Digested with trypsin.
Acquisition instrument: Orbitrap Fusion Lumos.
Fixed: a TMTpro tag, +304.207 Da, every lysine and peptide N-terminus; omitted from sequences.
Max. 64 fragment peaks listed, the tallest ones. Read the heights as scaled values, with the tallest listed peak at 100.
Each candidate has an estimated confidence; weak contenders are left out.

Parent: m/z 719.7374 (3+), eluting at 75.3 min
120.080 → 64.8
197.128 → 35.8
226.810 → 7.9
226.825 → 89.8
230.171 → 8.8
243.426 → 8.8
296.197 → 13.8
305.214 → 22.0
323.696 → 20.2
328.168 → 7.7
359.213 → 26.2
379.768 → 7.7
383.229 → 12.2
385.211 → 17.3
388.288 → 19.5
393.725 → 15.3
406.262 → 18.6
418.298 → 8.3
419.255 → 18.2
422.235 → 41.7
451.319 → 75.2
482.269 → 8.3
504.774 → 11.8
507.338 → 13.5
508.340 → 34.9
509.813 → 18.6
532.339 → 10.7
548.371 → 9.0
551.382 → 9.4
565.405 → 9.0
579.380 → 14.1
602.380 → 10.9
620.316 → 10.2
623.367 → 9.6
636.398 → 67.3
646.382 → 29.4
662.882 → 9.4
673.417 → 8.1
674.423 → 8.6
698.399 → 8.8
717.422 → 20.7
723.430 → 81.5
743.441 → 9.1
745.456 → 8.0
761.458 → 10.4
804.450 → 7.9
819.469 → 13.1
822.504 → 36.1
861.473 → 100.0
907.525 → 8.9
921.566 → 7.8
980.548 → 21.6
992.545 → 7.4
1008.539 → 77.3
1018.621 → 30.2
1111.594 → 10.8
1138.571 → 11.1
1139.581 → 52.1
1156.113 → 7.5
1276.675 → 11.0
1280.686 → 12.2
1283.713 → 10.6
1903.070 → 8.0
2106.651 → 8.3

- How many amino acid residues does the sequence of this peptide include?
  It has 15 residues.

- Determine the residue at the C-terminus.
  Residue: lysine (K).

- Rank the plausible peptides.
  NLNASGFMPVVSGQK, confident

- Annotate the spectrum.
  120.080 = imm F, 197.128 = internal PV, 296.197 = internal PVV, 305.214 = tag ion, 328.168 = internal MPV, 383.229 = internal PVVS, 419.255 = b1, 451.319 = y1, 509.813 = y7++, 532.339 = b2, 579.380 = y2, 636.398 = y3, 646.382 = b3, 717.422 = b4, 723.430 = y4, 804.450 = b5, 822.504 = y5, 861.473 = b6, 921.566 = y6, 980.548 = a7, 1008.539 = b7, 1018.621 = y7, 1139.581 = b8

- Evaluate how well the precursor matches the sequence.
  Error -0.2 ppm vs. calculated m/z 719.7376.

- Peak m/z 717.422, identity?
  That's b4 at m/z 717.422, in other words the first 4 residues (NLNA), charge 1+.